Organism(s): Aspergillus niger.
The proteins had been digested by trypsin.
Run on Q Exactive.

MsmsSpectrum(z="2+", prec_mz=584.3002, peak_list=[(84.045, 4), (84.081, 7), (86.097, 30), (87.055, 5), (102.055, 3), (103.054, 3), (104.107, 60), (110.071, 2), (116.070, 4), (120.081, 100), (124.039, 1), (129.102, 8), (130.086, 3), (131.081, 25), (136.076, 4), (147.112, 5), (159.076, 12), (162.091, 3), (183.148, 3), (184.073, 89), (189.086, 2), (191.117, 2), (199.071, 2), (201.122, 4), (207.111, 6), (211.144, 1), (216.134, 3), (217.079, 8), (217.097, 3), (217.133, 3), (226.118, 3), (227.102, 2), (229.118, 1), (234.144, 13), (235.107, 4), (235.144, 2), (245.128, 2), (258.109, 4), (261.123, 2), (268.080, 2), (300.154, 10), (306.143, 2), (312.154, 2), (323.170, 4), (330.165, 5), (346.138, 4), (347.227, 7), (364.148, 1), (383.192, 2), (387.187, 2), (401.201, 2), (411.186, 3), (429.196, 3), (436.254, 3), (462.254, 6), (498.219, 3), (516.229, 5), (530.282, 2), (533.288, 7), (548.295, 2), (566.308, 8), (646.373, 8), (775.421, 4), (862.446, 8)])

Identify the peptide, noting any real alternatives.
SAFSELADISK, 99%

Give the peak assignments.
{"147.112": "y1 +K", "234.144": "y2 +S", "347.227": "y3 +I", "462.254": "y4 +D", "533.288": "y5 +A", "646.373": "y6 +L", "775.421": "y7 +E", "862.446": "y8 +S", "159.076": "b2 +SA", "306.143": "b3 +F", "129.102": "y1-18", "130.086": "y1-17", "216.134": "y2-18", "131.081": "a2", "189.086": "int SE-28", "199.071": "int SE-18", "201.122": "int IS", "207.111": "int FS-28", "217.079": "int SE", "217.097": "int FS-18", "229.118": "int DI", "235.107": "int FS", "300.154": "int LAD", "312.154": "int SEL-18", "330.165": "int SEL", "346.138": "int FSE-18", "364.148": "int FSE", "387.187": "int ADIS", "401.201": "int SELA", "429.196": "int ELAD", "84.045": "E-18 immonium", "84.081": "K-17 immonium", "86.097": "L/I immonium", "102.055": "E immonium", "120.081": "F immonium"}

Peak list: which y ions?
y1, y2, y3, y4, y5, y6, y7 and y8.

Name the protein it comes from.
Extracellular cellulase CelA/allergen Asp F7-like (ABL_06779, A0A117E1I3), residues 416 to 426; number of other genes with the same peptide: 3.